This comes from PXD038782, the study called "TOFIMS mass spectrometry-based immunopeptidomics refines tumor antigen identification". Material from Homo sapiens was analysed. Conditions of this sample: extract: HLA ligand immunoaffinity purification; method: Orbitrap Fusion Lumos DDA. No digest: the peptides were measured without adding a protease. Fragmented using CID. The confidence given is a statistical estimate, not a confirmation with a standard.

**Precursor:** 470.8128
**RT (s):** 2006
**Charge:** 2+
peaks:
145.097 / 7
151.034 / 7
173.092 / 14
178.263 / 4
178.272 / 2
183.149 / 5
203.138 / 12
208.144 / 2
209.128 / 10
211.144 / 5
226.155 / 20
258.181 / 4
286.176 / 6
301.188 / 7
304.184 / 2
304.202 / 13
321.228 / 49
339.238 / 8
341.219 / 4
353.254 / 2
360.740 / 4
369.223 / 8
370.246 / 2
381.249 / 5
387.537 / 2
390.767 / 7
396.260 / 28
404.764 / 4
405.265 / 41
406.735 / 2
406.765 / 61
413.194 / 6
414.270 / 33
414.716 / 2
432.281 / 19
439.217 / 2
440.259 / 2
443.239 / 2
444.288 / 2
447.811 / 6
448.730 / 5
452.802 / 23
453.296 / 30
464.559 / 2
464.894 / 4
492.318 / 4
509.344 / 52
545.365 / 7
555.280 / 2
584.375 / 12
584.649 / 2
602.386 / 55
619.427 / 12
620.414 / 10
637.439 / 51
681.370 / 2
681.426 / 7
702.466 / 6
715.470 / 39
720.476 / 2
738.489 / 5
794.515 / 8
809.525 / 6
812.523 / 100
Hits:
1) KPLGIKTAL	almost certain, 99%
Modified residues: none
Precursor error: -0.7 ppm
Matched intensity: 81%
Cleavages seen: 8 of 8
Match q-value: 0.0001
Source protein: E3 ubiquitin-protein ligase RNF213 (RNF213, Q63HN8)
Taxon: Homo sapiens
Neutral mass: 939.611 Da
Stretches of unproven order: none
Peak identities: 203.14: y2, 304.18: y3, 432.28: y4, 545.37: y5, 602.39: y6, 715.47: y7, 812.52: y8, 406.77: y8²⁺, 226.16: b2, 339.24: b3, 396.26: b4, 509.34: b5, 637.44: b6, 738.49: b7, 809.53: b8, 405.27: b8²⁺, 286.18: y3-H2O, 414.27: y4-H2O, 584.38: y6-H2O, 794.52: y8-H2O, 208.14: b2-H2O, 209.13: b2-NH3, 321.23: b3-H2O, 492.32: b5-NH3, 619.43: b6-H2O, 620.41: b6-NH3, 720.48: b7-H2O, 360.74: b7-H2O²⁺, 145.10: TA-CO internal, 173.09: TA internal, 183.15: PL-CO internal, 211.14: PL internal, 301.19: KTA internal, 381.25: PLGI internal